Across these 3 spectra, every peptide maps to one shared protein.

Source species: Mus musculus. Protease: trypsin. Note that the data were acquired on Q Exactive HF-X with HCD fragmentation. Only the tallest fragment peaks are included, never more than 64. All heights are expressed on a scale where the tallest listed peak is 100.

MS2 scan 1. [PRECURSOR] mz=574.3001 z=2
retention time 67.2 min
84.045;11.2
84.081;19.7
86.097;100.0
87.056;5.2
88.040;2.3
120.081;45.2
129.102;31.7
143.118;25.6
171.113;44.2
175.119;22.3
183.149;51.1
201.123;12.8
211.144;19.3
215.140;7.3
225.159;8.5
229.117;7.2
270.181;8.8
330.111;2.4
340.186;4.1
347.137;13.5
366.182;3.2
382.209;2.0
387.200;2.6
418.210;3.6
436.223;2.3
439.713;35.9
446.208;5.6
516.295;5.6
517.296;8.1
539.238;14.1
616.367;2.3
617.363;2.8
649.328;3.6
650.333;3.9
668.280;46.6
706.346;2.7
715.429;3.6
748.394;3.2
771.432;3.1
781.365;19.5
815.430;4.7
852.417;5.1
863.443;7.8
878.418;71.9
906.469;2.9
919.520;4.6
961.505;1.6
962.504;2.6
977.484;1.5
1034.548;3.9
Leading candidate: GLVPIECFNR
P(correct): 99%
Not ruled out: nothing close
Assigned peaks: 175.119 = y1; 539.238 = y4; 668.280 = y5; 781.365 = y6; 878.418 = y7; 439.713 = y7^2+; 977.484 = y8; 171.113 = b2; 270.181 = b3; 143.118 = a2; 183.149 = int PI-28; 211.144 = int PI; 340.186 = int PIE; 84.045 = imm. E-18; 86.097 = imm. L/I; 87.056 = imm. N; 120.081 = imm. F

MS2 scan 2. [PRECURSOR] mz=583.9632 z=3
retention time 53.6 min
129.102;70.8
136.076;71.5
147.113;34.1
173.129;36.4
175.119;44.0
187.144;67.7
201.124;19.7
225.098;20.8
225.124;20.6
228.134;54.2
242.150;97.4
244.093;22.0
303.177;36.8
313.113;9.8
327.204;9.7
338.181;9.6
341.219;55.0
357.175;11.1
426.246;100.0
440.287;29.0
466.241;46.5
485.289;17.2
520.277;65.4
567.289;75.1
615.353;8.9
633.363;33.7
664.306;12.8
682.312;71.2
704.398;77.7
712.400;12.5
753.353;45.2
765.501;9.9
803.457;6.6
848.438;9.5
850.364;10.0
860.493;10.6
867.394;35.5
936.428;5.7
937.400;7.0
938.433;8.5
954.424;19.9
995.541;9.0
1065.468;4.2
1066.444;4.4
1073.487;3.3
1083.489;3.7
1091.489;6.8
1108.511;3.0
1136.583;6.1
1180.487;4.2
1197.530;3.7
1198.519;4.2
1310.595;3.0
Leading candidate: LQVVLNESNADTYAGR
P(correct): 99%
Not ruled out: nothing close
Assigned peaks: 175.119 = y1; 303.177 = y3; 466.241 = y4; 567.289 = y5; 682.312 = y6; 753.353 = y7; 867.394 = y8; 954.424 = y9; 1310.595 = y12; 242.150 = b2; 341.219 = b3; 440.287 = b4; 664.306 = y6-18; 850.364 = y8-17; 936.428 = y9-18; 937.400 = y9-17; 1065.468 = y10-18; 1066.444 = y10-17; 1180.487 = y11-17; 225.124 = b2-17; 228.134 = int QV; 244.093 = int NE; 327.204 = int QVV; 357.175 = int LNE; 136.076 = imm. Y

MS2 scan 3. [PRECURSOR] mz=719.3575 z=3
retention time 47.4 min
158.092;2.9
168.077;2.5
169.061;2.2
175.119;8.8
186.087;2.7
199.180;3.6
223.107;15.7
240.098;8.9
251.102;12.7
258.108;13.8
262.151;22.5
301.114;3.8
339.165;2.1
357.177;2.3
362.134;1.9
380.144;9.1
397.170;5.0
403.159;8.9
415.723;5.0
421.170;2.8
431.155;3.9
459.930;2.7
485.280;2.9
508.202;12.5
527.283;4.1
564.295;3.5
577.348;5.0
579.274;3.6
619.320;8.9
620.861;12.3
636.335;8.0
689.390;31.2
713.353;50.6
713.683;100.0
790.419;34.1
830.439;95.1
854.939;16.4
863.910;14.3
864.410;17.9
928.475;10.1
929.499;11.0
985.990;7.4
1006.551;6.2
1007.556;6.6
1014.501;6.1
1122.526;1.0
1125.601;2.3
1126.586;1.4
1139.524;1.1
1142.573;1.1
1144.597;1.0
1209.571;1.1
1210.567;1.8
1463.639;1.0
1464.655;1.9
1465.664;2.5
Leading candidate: QGDFESDHSGYVRPLPVPR
P(correct): 99%
Not ruled out: nothing close
Assigned peaks: 175.119 = y1; 577.348 = y10^2+; 620.861 = y11^2+; 689.390 = y12^2+; 790.419 = y14^2+; 854.939 = y15^2+; 928.475 = y16^2+; 619.320 = y16^3+; 985.990 = y17^2+; 1014.501 = y18^2+; 186.087 = b2; 301.114 = b3; 168.077 = b2-18; 169.061 = b2-17; 431.155 = b4-17; 158.092 = a2; 713.353 = parent-18^3+; 713.683 = parent-17^3+

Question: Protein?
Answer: Structural maintenance of chromosomes flexible hinge domain-containing protein 1 (Smchd1, Q6P5D8).